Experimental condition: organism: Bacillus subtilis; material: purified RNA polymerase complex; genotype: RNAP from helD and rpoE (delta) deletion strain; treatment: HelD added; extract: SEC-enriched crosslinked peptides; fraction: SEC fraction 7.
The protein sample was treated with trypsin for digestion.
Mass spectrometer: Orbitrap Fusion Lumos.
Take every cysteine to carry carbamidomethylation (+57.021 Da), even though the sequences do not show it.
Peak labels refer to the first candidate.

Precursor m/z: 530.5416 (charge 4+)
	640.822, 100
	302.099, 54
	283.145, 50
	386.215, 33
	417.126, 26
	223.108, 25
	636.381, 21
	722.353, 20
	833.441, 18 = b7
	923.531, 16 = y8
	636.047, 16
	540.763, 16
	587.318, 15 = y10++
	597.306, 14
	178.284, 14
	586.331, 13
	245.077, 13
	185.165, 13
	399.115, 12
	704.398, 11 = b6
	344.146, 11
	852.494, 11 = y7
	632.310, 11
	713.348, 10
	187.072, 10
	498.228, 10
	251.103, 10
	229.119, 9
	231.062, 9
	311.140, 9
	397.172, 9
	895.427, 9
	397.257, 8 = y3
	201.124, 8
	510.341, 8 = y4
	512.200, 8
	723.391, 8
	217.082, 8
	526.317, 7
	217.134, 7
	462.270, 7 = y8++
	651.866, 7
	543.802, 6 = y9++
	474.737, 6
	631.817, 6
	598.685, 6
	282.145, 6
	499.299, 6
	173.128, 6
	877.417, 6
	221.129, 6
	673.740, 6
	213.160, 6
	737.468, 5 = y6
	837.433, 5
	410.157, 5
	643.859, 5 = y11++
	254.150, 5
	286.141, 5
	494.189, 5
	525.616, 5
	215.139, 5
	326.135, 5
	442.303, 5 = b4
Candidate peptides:
1. KVLTFDELSYADQVIHIK [probable]
PTMs: none
Chemical formula: C98H155N23O29
Monoisotopic mass: 2118.1361 Da
Precursor mass error: +0.6 ppm
Explained intensity: 14%
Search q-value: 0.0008
Order not fixed by the main ion series: K1-T4, F5-D6, Q13-V14, H16-K18